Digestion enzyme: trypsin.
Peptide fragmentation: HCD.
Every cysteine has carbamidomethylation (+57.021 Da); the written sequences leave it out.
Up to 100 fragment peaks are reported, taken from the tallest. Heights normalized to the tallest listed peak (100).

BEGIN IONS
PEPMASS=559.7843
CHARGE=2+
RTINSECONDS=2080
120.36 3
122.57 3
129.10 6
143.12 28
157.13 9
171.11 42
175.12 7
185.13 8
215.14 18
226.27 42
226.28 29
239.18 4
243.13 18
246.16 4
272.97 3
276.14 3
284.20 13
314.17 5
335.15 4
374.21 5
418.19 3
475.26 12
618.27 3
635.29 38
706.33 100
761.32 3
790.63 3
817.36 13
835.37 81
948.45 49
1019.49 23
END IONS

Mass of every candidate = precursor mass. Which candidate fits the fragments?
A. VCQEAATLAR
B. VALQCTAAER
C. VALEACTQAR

C

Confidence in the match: 99%
Peaks accounted for: y6+ = 706.33, y7+ = 835.37, y8+ = 948.45, b2+ = 171.11, y5+ = 635.29, a2+ = 143.12, y9+ = 1019.49, int. LE = 243.13, int. LE-CO = 215.14, b3+ = 284.20, y7-H2O+ = 817.36, y4+ = 475.26, int. AL-CO = 157.13, int. AL = 185.13, y1+ = 175.12, int. ALE = 314.17, y3+ = 374.21, y2+ = 246.16, y7++ = 418.19, y5-NH3+ = 618.27